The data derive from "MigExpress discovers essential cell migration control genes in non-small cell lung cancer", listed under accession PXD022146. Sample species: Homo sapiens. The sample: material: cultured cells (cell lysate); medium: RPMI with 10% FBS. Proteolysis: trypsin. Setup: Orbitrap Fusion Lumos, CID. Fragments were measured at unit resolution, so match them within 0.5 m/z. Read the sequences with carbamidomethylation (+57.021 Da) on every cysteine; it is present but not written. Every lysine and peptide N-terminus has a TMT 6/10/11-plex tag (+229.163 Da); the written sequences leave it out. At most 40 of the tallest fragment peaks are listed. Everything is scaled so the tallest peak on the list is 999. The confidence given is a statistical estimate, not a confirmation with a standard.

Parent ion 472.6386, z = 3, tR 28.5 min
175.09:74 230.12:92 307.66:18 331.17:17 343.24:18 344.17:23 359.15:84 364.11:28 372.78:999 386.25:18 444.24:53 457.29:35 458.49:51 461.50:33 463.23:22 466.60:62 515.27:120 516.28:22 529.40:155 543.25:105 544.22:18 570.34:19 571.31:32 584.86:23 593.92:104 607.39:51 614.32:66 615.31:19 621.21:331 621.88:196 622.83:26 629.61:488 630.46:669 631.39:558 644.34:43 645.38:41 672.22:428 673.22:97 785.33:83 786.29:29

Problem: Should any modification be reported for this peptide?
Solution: Modifications to report: none.

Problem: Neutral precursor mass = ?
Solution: Neutral mass = 3 × (m/z − 1.00728) = 1414.894 Da.

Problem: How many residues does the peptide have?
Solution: The peptide has 8 residues.

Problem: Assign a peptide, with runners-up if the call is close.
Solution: ELAELVKR
Conf.: 99%
Also possible: none in contention

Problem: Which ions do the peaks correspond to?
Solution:
ion	m/z
y1+	175.09
y3+	631.39
y4++	372.78
y7++	529.40
b1+	359.15
b3+	543.25
b4+	672.22
b5+	785.33
b7++	621.21
y3-NH3+	614.32
a1+	331.17
a2+	444.24
a3+ or y2-NH3+	515.27
precursor-H2O+++	466.60
b3+ iso1	544.22
y3-NH3+ iso1	615.31
b4+ iso1	673.22
b5+ iso1	786.29

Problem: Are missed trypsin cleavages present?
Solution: 1 (after K7).

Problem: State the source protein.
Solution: Chromatin modification-related protein MEAF6 (MEAF6, Q9HAF1), residues 18 to 25.

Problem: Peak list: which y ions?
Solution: y1, y3, y4 and y7.